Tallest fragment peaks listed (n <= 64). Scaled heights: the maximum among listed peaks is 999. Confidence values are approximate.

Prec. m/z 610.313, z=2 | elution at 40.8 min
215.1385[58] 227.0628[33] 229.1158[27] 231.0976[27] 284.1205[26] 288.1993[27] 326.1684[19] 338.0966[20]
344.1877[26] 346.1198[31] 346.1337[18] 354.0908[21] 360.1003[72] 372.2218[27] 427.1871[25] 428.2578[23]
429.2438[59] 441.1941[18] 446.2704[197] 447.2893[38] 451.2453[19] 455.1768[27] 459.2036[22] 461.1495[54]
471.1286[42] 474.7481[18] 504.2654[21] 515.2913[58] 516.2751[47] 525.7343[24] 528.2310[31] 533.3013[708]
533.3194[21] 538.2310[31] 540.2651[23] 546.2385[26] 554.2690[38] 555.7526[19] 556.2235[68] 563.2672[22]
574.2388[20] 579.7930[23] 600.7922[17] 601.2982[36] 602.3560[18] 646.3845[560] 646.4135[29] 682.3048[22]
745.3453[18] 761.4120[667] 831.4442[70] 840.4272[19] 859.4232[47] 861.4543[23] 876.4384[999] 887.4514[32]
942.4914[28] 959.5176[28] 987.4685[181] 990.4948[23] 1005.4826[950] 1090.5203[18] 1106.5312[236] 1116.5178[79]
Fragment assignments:
215.1385	b2+
229.1158	int DL
231.0976	int TE
288.1993	y2+
326.1684	b3-H2O+
360.1003	int EDD
372.2218	y3-NH3+
428.2578	y4-H2O+
429.2438	y4-NH3+
441.1941	b4-H2O+
446.2704	y4+
459.2036	b4+
461.1495	int TEDD
515.2913	y5-H2O+
516.2751	y5-NH3+
533.3013	y5+
546.2385	a5+
556.2235	b5-H2O+
574.2388	b5+
601.2982	prec-H2O++
646.3845	y6+
761.4120	y7+
859.4232	y8-NH3+
876.4384	y8+
987.4685	y9-H2O+
1005.4826	y9+
1106.5312	y10+
Call: LTEDDLSGTIR
Conf.: very high, 99%
Other possibilities: n/a
Elemental formula: C50H86N14O21
Calculated monoisotopic mass: 1218.6092 Da
Intensity explained: 84%
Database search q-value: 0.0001
From protein: Sex hormone-binding globulin (LOC113056090, A0A6P6L1E9)
Neutral mass: 1218.611 Da
Order not fixed by the main ion series: G8-T9, I10-R11

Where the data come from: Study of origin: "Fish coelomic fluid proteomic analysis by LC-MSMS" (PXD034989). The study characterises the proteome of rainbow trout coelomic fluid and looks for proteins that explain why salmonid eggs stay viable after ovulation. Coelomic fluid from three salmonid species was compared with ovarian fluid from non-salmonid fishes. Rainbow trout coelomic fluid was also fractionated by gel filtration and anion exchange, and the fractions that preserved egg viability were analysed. For digestion, trypsin was used. Note that the instrument was timsTOF Pro.